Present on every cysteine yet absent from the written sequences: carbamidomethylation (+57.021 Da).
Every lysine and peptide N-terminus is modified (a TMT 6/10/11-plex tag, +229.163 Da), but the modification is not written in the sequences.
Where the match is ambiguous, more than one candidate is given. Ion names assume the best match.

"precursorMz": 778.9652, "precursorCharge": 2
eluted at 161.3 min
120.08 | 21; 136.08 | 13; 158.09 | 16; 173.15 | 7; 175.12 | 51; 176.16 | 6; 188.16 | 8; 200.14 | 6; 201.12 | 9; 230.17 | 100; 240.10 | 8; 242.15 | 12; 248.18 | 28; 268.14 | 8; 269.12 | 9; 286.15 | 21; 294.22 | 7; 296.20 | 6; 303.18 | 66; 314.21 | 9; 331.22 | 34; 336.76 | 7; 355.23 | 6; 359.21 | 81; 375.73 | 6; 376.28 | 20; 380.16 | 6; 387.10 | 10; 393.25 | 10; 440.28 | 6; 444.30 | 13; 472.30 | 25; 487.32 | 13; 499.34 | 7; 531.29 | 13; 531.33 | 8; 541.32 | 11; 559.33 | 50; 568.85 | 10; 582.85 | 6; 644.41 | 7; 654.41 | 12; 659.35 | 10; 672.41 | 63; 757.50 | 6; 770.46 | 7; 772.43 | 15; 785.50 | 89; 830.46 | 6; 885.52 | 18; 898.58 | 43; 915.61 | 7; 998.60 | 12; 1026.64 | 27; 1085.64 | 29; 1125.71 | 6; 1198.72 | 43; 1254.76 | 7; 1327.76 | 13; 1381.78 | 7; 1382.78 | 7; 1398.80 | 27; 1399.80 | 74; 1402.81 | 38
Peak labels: 175.12 is y1+, 303.18 is y2+, 531.29 is y4+, 659.35 is y5+, 772.43 is y6+, 885.52 is y7+, 998.60 is y8+, 1085.64 is y9+, 1198.72 is y10+, 359.21 is b1+, 472.30 is b2+, 559.33 is b3+, 672.41 is b4+, 785.50 is b5+, 898.58 is b6+, 1026.64 is b7+, 1125.71 is b8+, 1254.76 is b9+, 158.09 is y1-NH3+, 286.15 is y2-NH3+, 541.32 is b3-H2O+, 654.41 is b4-H2O+, 331.22 is a1+, 444.30 is a2+, 531.33 is a3+, 757.50 is a5+, 770.46 is parent-NH3++, 201.12 is internal-LS, 242.15 is internal-LQ, 296.20 is internal-LSL-H2O, 314.21 is internal-LSL, 355.23 is internal-LLQ, 230.17 is whole tag
Peptide call: ELSLLLQVEQR
Confidence: 99%
Alternatives: none
Modifications: only the fixed ones; Elemental formula: C66[13C]4H122N17[15N]O21; Calculated mass: 1555.9136 Da; Matched intensity: 69%; Backbone bonds with an ion: 10 of 10; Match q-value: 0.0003; Protein's organism: Homo sapiens; Measured neutral mass: 1555.916 Da

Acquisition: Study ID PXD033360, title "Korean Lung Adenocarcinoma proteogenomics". Taxonomy: Homo sapiens. Sample conditions: material: lung tissue; clinical group: never-smoker lung adenocarcinoma without EGFR or ALK alteration; extract: tryptic peptides, high-pH reversed-phase fraction, global proteome; fraction: 6. Proteins were cut into peptides with trypsin. Measured on Q Exactive (HCD).